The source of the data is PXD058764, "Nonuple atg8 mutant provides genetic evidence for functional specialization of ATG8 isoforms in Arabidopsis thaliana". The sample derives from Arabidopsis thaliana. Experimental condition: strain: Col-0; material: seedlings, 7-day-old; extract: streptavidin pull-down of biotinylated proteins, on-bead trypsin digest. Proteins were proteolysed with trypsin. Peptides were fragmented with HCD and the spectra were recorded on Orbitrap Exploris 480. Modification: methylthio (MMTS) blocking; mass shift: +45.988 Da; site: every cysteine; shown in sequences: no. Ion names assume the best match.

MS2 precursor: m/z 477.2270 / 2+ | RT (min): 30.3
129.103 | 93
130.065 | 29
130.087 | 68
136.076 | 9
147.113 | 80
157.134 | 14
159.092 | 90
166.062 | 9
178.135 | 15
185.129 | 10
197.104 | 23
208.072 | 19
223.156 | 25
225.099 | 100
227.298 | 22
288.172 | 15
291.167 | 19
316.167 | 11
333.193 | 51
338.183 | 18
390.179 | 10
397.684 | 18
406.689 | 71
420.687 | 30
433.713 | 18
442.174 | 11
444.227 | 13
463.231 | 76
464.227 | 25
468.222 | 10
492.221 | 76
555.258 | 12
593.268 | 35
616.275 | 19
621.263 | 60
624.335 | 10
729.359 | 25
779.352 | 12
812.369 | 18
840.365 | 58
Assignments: 147.113 y1, 333.193 y2, 616.275 y5, 729.359 y6, 433.713 y7^2, 225.099 b2, 338.183 b3, 492.221 b5, 621.263 b6, 129.103 y1-H2O, 130.087 y1-NH3, 316.167 y2-NH3, 444.227 y3-H2O, 197.104 a2, 464.227 a5, 593.268 a6, 468.222 p-H2O^2, 159.092 imm. W
Possible sequences:
1) SHLGN[-17.0265]EWK: fair, 75%
Neutral mass: 952.439 Da